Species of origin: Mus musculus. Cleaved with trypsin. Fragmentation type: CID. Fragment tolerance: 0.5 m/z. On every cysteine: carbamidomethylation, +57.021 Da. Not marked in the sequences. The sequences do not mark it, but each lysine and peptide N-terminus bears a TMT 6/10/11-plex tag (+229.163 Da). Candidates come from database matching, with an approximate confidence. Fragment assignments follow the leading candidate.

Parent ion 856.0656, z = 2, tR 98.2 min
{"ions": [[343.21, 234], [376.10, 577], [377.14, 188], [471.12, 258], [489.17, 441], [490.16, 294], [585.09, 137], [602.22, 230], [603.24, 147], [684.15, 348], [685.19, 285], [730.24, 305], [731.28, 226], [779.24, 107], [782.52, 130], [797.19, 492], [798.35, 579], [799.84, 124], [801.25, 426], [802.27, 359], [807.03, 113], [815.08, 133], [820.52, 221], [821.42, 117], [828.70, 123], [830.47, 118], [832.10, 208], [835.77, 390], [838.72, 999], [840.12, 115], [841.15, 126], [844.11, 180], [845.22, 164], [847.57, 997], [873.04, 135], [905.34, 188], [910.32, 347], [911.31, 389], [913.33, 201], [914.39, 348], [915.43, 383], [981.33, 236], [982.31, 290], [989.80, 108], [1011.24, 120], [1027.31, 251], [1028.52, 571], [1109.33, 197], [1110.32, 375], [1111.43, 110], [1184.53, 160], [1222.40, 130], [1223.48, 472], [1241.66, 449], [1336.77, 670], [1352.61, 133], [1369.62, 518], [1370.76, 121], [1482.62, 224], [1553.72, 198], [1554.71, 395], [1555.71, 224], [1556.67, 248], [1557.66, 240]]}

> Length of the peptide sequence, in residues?
Residue count: 12.

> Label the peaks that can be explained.
y1: 376.10
y2: 489.17
y3: 602.22
y4: 730.24
y5: 801.25
y6: 914.39
b2: 471.12
b4: 585.09
b5: 684.15
b6: 797.19
b7: 910.32
b8: 981.33
b9: 1109.33
b10: 1222.40
b6-H2O: 779.24
y1 iso1: 377.14

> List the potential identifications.
LQGGVLLAQILK 0.99

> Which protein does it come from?
Lysosomal acid phosphatase (Acp2, P24638), residues 255 to 266.

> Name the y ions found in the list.
y1, y2, y3, y4, y5 and y6.

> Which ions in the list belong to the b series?
b2, b4, b5, b6, b7, b8, b9 and b10.